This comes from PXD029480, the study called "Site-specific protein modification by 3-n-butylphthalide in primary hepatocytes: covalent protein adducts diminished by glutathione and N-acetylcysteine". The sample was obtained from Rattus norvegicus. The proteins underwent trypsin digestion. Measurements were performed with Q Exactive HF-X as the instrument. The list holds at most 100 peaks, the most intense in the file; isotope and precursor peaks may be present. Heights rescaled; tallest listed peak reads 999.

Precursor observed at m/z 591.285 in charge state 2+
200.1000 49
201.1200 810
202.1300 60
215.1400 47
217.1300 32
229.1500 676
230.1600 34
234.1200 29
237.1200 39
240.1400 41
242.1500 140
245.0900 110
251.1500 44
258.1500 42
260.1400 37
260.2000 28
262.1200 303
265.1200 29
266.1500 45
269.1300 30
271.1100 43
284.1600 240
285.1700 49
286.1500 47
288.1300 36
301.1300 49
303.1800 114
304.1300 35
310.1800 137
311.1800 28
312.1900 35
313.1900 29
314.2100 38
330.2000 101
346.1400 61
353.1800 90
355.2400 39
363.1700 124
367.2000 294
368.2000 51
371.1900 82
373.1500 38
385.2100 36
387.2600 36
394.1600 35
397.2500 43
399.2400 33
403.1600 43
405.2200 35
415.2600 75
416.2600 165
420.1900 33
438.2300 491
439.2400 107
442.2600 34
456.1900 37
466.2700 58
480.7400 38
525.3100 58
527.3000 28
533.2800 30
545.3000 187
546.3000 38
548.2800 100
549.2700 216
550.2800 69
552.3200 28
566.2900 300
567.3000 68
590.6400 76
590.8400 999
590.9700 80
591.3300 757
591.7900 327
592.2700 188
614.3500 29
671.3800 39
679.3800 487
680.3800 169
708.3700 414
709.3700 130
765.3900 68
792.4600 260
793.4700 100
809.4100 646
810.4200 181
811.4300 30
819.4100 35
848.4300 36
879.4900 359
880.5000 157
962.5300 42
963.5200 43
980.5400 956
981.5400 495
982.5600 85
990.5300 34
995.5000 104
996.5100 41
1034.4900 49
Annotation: {"809.4100": "y(6)", "708.3700": "y(5)", "545.3000": "y(4)", "810.4200": "y(6) 13C", "416.2600": "y(3)", "709.3700": "y(5) 13C", "303.1800": "y(2)", "995.5000": "y(7)", "286.1500": "y(2)-NH3", "996.5100": "y(7) 13C", "373.1500": "b(3)", "546.3000": "y(4) 13C", "456.1900": "b(4)-H2O", "399.2400": "y(3)-NH3", "811.4300": "y(6) 13C2", "527.3000": "y(4)-H2O"}
Candidates:
1. DAWTYELQR (prob. 0.99)
Formula: C53H76N14O17 | Calculated mass: 1180.5513 Da | Matched intensity: 16% | Cleavages seen: 6 of 8 | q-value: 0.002 | Observed mass: 1180.555 Da | Peptide ends: one end was not made by the enzyme | Residues the ladder does not order: D1-A2, Q8-R9